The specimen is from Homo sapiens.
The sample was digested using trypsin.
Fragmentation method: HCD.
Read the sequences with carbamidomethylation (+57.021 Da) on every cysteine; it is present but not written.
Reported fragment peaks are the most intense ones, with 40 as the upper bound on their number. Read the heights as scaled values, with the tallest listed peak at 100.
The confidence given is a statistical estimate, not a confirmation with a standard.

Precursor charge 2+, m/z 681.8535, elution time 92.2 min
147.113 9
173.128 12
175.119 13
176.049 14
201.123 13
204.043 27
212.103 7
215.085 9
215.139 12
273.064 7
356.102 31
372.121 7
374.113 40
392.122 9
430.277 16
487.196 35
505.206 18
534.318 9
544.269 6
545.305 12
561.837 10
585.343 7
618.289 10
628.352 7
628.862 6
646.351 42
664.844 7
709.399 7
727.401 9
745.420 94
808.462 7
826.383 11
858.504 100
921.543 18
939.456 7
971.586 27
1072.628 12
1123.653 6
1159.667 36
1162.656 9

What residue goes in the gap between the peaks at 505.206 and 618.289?
For a gap of 113.083, the match is leucine or isoleucine (L/I), with residue mass 113.084.

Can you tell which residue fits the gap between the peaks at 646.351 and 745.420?
Difference 99.069, in line with valine (V) (residue mass 99.068).

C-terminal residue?
R (arginine).

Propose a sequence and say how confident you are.
#1 [+43.0058]-CSTLIVTDLAAR: 0.99

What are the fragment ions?
internal-VT-CO 173.128, y1 175.119, a1 176.049, internal-VT 201.123, b1 204.043, internal-TL 215.139, b2-H2O 273.064, b3-H2O 374.113, b3 392.122, y4 430.277, b4-H2O 487.196, b4 505.206, y5 545.305, b5 618.289, y6 646.351, y7-H2O 727.401, y7 745.420, y8 858.504, y9 971.586, y10 1072.628, y11 1159.667

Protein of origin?
ATP-dependent RNA helicase DDX54 (DDX54, Q8TDD1), residues 389 to 400.